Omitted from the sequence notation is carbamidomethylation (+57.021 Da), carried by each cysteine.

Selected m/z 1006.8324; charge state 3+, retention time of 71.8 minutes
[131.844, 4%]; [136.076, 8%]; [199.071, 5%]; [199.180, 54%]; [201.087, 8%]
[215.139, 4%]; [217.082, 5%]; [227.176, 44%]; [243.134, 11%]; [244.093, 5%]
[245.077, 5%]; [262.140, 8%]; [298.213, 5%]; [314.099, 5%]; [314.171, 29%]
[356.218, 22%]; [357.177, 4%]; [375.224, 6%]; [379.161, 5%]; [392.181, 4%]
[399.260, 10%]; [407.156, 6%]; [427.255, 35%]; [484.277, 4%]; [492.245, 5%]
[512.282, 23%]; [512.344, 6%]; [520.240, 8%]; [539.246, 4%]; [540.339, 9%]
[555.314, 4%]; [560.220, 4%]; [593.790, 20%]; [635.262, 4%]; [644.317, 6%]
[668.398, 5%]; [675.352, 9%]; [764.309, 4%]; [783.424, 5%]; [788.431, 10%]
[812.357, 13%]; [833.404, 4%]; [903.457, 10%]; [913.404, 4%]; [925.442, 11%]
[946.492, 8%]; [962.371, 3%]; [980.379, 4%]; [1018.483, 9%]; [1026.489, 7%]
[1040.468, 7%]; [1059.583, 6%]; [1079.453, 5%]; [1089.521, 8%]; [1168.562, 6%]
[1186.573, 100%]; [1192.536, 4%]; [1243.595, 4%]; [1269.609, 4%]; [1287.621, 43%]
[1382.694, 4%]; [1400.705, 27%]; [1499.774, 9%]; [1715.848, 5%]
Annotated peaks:
* 136.076 = Y immonium
* 199.071 = internal ES-H2O
* 199.180 = a2
* 201.087 = internal EA
* 215.139 = internal LT
* 217.082 = internal ES
* 227.176 = b2
* 243.134 = internal LE
* 244.093 = internal GAD
* 245.077 = internal DE
* 262.140 = y2
* 314.171 = internal LEA
* 356.218 = b3
* 357.177 = internal LGAD
* 375.224 = y3
* 392.181 = internal DYI
* 399.260 = a4
* 407.156 = internal GADY
* 427.255 = b4
* 512.282 = y4
* 512.344 = a5
* 540.339 = b5
* 593.790 = y10++
* 644.317 = y11++
* 668.398 = b7
* 675.352 = y5
* 783.424 = b8
* 788.431 = y6
* 903.457 = y7
* 946.492 = b9
* 1018.483 = y8
* 1089.521 = y9
* 1168.562 = y10-H2O
* 1186.573 = y10
* 1269.609 = y11-H2O
* 1287.621 = y11
* 1382.694 = y12-H2O
* 1400.705 = y12
* 1499.774 = y13
* 1715.848 = y15
Proposed peptides: {"ILEALGADYIDESEVLTPADDLYHIDK": "near certain"}
Modified residues: none; Elemental formula: C135H208N30O48; Theoretical neutral mass: 3017.4757 Da; Source protein: Pyridoxal 5'-phosphate synthase subunit PdxS (pdxS, A0A857DED0); Protein's organism: Dehalobacter restrictus; Order not fixed by the main ion series: G6-A7, I10-E12, S13-E14, D26-K27

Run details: Sample organism: Dehalobacter restrictus. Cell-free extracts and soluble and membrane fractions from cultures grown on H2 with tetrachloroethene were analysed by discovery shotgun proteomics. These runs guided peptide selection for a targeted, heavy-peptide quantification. The enzyme used for digestion was trypsin. The peptide ions were fragmented by HCD; the mass spectrometer was Orbitrap Exploris 480.